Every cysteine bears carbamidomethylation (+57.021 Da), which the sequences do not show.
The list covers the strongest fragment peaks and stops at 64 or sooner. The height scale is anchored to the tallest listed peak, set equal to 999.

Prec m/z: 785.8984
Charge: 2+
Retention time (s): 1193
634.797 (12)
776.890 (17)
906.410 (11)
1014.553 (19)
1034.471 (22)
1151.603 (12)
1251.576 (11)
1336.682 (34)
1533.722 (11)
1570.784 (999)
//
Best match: SFGQHGANLNLEVGK 90%
Bonds covered: 4 of 14 | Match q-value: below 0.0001 | Species: Periconia digitata | Observed mass: 1569.782 Da | Residues whose order the peaks leave open: S1-F2, G3-Q4, G6-E12, V13-K15
Fragment matches:
m/z 634.797: b12++
m/z 776.890: precursor-H2O++
m/z 1014.553: y10
m/z 1151.603: y11
m/z 1251.576: b12-NH3
m/z 1336.682: y13

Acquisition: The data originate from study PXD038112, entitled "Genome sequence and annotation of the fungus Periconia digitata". The analysed material came from Periconia digitata. Conditions of this sample: strain: Y3 (CNCM I-4278); material: mycelium. Cleavage enzyme: trypsin. Instrument = timsTOF Pro.